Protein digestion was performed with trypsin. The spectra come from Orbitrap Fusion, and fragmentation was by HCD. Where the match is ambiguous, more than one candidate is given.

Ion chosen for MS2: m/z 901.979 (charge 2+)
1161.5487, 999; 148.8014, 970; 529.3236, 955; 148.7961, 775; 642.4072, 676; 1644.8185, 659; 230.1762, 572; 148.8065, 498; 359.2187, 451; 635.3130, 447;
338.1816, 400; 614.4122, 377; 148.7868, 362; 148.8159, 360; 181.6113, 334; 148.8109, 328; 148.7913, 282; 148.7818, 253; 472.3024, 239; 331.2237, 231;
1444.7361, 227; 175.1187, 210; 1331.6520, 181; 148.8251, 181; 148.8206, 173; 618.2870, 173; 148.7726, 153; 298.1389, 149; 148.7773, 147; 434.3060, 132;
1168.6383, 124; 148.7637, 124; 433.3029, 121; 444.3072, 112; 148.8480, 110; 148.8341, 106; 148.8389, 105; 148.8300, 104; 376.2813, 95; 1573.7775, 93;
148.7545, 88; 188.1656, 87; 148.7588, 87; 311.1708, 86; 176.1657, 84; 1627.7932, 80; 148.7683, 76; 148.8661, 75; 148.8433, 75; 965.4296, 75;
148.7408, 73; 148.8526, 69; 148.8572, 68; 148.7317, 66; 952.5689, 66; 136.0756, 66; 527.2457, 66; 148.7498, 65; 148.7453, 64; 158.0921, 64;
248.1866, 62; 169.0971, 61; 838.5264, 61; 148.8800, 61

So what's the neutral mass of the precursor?
Result 1801.943 Da; calc: (m/z − 1.00728) × 2.

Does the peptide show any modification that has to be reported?
Yes, the peptide has a TMT 6/10/11-plex tag on the N-terminus.

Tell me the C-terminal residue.
R, arginine.

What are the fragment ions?
* 1161.55 = y10
* 529.32 = b3
* 642.41 = b4
* 359.22 = b1
* 635.31 = y5
* 338.18 = y2
* 472.30 = b2
* 331.22 = a1
* 1444.74 = y13
* 175.12 = y1
* 1331.65 = y12
* 618.29 = y5-NH3
* 298.14 = EPA internal
* 1168.64 = b9
* 444.31 = a2
* 311.17 = PVN internal
* 965.43 = y8
* 952.57 = b7
* 136.08 = imm. Y
* 527.25 = PVNSE internal
* 158.09 = y1-NH3
* 838.53 = b6

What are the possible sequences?
(+229.16)-ELGIPVNSEPAEYR (confidence 99%)

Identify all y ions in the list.
y1, y2, y5, y8, y10, y12 and y13.